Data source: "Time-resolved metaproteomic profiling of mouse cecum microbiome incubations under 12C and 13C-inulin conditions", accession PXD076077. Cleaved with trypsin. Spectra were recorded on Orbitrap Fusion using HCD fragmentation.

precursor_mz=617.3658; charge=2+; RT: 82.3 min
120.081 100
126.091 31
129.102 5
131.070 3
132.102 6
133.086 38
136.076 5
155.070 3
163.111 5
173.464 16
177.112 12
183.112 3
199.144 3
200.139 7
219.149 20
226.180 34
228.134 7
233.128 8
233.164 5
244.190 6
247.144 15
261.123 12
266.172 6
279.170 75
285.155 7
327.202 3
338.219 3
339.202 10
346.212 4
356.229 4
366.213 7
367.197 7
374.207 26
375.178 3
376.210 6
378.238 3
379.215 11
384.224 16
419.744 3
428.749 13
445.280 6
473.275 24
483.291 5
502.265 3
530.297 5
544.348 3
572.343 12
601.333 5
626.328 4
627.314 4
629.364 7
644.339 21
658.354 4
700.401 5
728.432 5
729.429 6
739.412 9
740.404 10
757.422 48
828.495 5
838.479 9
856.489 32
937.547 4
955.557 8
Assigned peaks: {"immonium F": 120.081, "y1+": 132.102, "immonium Y": 136.076, "int. VV": 199.144, "a2+": 200.139, "int. VF-CO": 219.149, "b2+": 228.134, "int. PY-CO": 233.128, "int. VF": 247.144, "int. PY": 261.123, "y2+": 279.170, "b3+": 285.155, "int. VVF": 346.212, "a4+": 356.229, "b4-H2O+": 366.213, "b4-NH3+": 367.197, "int. PYI": 374.207, "y3+": 378.238, "b4+": 384.224, "int. VPYI": 473.275, "int. PYIVV": 572.343, "b6-H2O+": 626.328, "b6-NH3+": 627.314, "b6+": 644.339, "a7+": 729.429, "b7-H2O+": 739.412, "b7+": 757.422, "a8+": 828.495, "b8-H2O+": 838.479, "b8+": 856.489, "b9-H2O+": 937.547, "b9+": 955.557}
Suggested sequence: QVGVPYIVVFL
P(correct): 99%
Modified residues: none
Calculated monoisotopic mass: 1232.7169 Da
Error: +0.1 ppm
Bond coverage: 8 of 10
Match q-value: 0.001
Precursor neutral mass: 1232.717 Da
Specificity: one end was not made by the enzyme